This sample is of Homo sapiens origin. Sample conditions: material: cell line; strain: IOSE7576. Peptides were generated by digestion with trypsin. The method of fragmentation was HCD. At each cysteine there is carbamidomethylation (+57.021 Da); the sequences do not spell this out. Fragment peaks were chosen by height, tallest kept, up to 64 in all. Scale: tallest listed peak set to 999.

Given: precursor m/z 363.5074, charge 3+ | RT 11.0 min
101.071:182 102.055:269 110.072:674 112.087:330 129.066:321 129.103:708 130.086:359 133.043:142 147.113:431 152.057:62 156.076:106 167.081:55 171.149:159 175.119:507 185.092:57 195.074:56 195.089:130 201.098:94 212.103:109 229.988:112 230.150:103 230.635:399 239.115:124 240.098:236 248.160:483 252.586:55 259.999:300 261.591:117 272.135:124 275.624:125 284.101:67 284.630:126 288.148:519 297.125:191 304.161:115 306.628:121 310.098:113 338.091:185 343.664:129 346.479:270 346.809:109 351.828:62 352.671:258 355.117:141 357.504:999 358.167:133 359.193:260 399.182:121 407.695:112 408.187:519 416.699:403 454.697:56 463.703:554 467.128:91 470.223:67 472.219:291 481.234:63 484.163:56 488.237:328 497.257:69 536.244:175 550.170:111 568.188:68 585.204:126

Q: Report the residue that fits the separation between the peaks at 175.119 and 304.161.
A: The distance between the peaks is 129.042, which fits the residue mass of glutamate (E), 129.043.

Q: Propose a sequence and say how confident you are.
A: QQQEDRER, 0.99

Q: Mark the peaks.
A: 175.119: y1; 304.161: y2; 230.635: y3^2; 288.148: y4^2; 352.671: y5^2; 416.699: y6^2; 343.664: y5-18^2; 407.695: y6-18^2; 408.187: y6-17^2; 472.219: y7-17^2; 239.115: b2-18; 240.098: b2-17; 101.071: a1; 357.504: precursor-18^3; 102.055: E immonium; 112.087: R-17 immonium